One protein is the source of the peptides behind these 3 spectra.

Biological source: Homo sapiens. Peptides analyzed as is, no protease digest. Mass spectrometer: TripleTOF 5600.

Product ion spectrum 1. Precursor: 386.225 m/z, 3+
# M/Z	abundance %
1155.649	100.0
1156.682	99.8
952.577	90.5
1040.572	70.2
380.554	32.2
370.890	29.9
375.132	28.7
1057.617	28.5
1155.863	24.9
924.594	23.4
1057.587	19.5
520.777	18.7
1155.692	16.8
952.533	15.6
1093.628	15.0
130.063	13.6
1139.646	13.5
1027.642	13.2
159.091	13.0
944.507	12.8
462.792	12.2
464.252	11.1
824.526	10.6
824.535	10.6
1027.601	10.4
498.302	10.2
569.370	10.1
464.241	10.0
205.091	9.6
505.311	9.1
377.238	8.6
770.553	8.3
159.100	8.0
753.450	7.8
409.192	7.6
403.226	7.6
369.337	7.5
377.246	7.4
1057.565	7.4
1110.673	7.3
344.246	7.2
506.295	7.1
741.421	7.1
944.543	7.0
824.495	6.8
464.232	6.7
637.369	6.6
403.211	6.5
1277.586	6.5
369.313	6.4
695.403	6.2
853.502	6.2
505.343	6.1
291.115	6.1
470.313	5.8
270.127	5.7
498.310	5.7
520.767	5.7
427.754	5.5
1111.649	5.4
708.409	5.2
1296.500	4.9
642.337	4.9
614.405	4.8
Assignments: 205.09 = y1 +W | 944.51 = y7 | 1057.59 = y8 +I | 498.30 = b4 | 753.45 = b6 +VR | 377.24 = b6²⁺ | 824.50 = b7 +A | 952.58 = b8 +Q | 642.34 = y5-NH3 | 464.24 = y7-NH3²⁺ | 1040.57 = y8-NH3 | 520.78 = y8-NH3²⁺ | 470.31 = a4 | 380.55 = precursor-NH3³⁺ | 159.09 = imm. W
Peptide candidates:
  VIREVRAQW: 95%

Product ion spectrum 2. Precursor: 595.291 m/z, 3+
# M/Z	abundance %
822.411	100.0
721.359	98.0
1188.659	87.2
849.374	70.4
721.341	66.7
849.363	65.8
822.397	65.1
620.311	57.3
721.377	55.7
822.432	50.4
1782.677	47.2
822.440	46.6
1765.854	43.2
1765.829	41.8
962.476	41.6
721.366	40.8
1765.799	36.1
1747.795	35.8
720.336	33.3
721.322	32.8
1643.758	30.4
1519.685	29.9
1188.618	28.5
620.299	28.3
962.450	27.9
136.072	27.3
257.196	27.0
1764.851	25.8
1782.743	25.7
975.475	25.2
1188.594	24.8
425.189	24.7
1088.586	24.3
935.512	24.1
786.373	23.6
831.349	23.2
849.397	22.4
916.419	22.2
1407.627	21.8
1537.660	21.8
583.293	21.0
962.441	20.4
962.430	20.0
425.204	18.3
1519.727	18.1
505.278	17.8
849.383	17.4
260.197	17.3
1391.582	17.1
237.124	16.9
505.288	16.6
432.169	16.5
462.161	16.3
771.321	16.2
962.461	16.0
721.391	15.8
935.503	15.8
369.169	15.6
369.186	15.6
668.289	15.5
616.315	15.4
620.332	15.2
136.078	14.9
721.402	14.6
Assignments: 260.20 = y2 +LK | 505.28 = y4 +NM | 620.31 = y5 +D | 721.36 = y6 +T | 822.40 = y7 +T | 935.50 = y8 +L | 786.37 = y13²⁺ | 720.34 = b6 | 849.36 = b7 +E | 425.19 = b7²⁺ | 962.45 = b8 +L | 831.35 = b7-H2O | 432.17 = int. TTDN | 462.16 = int. TDNM | 136.08 = imm. Y
Peptide candidates:
  DPDKTYELTTDNMLK: 99%

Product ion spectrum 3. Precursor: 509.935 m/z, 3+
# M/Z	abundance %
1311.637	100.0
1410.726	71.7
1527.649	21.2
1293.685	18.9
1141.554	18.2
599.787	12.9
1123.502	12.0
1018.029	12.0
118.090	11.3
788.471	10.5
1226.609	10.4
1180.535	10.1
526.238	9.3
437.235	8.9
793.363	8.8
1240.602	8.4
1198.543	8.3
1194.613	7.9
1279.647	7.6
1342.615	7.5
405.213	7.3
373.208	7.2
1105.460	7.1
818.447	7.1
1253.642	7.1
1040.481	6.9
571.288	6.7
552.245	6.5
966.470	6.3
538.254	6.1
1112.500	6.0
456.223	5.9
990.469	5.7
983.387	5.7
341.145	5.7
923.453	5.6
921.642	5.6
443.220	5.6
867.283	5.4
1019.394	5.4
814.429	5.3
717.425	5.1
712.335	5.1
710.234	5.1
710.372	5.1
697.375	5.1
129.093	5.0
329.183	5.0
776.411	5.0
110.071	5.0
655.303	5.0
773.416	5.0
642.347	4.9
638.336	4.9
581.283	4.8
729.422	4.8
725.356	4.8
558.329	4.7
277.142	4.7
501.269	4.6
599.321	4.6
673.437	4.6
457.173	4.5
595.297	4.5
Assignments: 118.09 = y1 +V | 599.32 = y12²⁺ | 501.27 = b5 | 638.34 = b6 +H | 725.36 = b7 +S | 456.22 = b9²⁺ +AD | 1040.48 = b10 +E | 1141.55 = b11 +T | 571.29 = b11²⁺ | 1311.64 = b13 +IG | 1410.73 = b14 +V | 1123.50 = b11-H2O | 697.38 = a7 | 110.07 = imm. H
Peptide candidates:
  AKMLGHSADETIGVV: 99%

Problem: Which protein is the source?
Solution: E3 ubiquitin-protein ligase RNF213 (RNF213, Q63HN8).